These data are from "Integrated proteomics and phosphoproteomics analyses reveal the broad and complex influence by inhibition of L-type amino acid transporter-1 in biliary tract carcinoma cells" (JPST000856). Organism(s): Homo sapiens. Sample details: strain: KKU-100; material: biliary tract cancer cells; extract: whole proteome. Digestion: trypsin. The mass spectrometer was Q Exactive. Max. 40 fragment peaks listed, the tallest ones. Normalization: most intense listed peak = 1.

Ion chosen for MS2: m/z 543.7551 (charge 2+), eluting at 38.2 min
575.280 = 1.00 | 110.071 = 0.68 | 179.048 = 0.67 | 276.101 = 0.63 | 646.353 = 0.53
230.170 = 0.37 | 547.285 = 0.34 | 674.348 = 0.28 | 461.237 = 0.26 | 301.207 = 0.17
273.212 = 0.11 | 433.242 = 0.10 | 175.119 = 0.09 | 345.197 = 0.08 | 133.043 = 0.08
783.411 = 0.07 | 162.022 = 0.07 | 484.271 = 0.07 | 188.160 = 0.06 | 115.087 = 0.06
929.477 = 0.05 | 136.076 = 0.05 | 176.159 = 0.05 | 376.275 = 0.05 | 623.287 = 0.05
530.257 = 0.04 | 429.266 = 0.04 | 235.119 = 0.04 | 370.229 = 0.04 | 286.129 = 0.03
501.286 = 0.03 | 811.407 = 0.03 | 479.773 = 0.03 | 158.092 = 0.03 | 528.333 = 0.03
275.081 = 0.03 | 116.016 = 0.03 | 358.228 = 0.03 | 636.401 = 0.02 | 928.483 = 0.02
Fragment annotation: y1+ 179.048, y2+ 276.101, b1+ 301.207, b2+ 461.237, b3+ 575.280, b4+ 674.348, b5+ 811.407, a1+ 273.212, a2+ 433.242, a3+ 547.285, a4+ 646.353, a5+ 783.411, internal-HP 235.119, internal-C[Carbamidomethyl]N 275.081, immonium H 110.071, immonium C(cam) 133.043, whole tag 230.170
Candidate: [TMT6plex]-AC[Carbamidomethyl]NVHPC[Carbamidomethyl]
Confidence: secure, 99%
Modified residues: a TMT 6/10/11-plex tag on the N-terminus, carbamidomethylation on C2 and carbamidomethylation on C7 | Calculated mass: 1085.4949 Da | Error: +0.7 ppm | Intensity explained: 84% | Bonds covered: 6 of 6 | Species: Homo sapiens | Stretches of unproven order: none